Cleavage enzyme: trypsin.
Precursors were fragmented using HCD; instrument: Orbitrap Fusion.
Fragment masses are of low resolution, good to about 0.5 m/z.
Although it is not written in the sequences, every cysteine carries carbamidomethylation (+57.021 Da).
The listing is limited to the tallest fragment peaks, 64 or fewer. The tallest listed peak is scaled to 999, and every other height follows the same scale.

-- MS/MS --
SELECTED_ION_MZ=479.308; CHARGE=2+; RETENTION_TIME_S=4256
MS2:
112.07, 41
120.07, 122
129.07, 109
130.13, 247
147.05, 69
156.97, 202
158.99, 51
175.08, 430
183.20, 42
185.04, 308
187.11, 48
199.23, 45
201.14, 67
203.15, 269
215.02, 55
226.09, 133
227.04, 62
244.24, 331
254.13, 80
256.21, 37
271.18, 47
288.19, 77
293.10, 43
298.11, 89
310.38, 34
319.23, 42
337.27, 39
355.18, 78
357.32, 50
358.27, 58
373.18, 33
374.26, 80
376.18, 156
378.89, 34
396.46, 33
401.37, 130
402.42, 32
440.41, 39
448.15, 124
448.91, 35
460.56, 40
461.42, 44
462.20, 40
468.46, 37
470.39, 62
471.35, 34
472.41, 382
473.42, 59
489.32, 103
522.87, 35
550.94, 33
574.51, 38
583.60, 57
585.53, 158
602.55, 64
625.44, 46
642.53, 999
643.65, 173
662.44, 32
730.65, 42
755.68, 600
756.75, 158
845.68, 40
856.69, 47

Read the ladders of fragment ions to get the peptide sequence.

Precursor at m/z 479.308 and 2+, hence neutral mass 956.601 Da.

y series, read from the C-terminus, starting from water plus a proton (19.018):
y ion 401.37: +382.35 = an unresolved gap
y ion 472.41: +71.04 = A
y ion 585.53: +113.12 = L/I
y ion 642.53: +57.00 = G
y ion 755.68: +113.15 = L/I
y ion 856.69: +101.01 = T
From the final y ion to the full peptide (MH+): 100.92 = T

b series (read from the N-terminus; start 1.007, a proton):
b2 203.15: +202.14 = perhaps A + M, or D + S, or T + T (order unknown)
b4 373.18: +170.03 = perhaps A + V, or G + L/I (order unknown)

So far the sequence reads TTLGLA<gap 382.35>, with masses in place of the unread parts. Mass does not tell L from I, so L stands for either.

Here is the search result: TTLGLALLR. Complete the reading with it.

- LLR: calculated 382.269, observed 382.35
Its calculated mass is 956.602 Da, and the precursor gives 956.601.

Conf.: 0.99
Annotation:
m/z 642.53: y6
m/z 755.68: y7
m/z 175.08: a2 or y1
m/z 472.41: y4
m/z 185.04: b2-H2O
m/z 203.15: b2
m/z 643.65: y6 isotope
m/z 585.53: y5
m/z 756.75: y7 isotope
m/z 401.37: y3
m/z 298.11: b3-H2O
m/z 355.18: b4-H2O
m/z 470.39: precursor-H2O++
m/z 473.42: y4 isotope
m/z 856.69: y8
m/z 625.44: y6-NH3
m/z 373.18: b4
m/z 402.42: y3 isotope